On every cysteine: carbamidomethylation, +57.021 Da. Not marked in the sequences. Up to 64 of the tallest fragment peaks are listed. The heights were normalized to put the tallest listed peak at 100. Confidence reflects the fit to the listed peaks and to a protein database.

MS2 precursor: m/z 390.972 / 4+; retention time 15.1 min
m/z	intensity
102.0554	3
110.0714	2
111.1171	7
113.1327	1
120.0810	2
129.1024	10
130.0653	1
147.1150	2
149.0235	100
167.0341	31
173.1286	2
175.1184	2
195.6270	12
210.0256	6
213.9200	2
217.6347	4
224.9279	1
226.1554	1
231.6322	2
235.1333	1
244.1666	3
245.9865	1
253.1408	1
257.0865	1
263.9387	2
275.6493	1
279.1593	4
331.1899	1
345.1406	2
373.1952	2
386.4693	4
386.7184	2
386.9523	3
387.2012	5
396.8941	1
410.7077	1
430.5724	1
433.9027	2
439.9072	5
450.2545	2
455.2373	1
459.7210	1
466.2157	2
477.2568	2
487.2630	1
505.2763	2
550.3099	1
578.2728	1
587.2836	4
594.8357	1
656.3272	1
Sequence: ARPHSIDGRVVEPK (0.90)
Calculated mass: 1559.8532 Da
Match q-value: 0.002
Protein match: Heterogeneous nuclear ribonucleoproteins A2/B1 (HNRNPA2B1, P22626)
Protein positions: 81-94
Protein's organism: Homo sapiens
Assignments:
102.0554: E immonium
110.0714: H immonium
129.1024: y1-18
147.1150: y1
226.1554: y2-18
231.6322: b4(2+)
244.1666: y2
386.4693: precursor-18(4+)
386.7184: precursor-17(4+)
396.8941: b11(3+)
439.9072: b12(3+)
450.2545: y8(2+)
550.3099: y10(2+)
594.8357: b11(2+)

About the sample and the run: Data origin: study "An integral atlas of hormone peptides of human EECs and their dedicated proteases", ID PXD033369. The sample was obtained from Homo sapiens. Human ileum-derived organoids with doxycycline-inducible NEUROG3 were differentiated into enteroendocrine cells to study prohormone processing. CRISPR-Cas9 knockouts of hormone-processing proteases (PCSK1, PCSK2, PCSK1/PCSK2, CPE, CPB1 and others) were compared with parental and wild-type sibling clones by peptidomics of intracellular lysates and stimulated secretomes, in technical triplicates. Experimental condition: genotype: CPE knockout. The experiment did not involve protease digestion of the sample. Mass spectrometer: Orbitrap Exploris 480.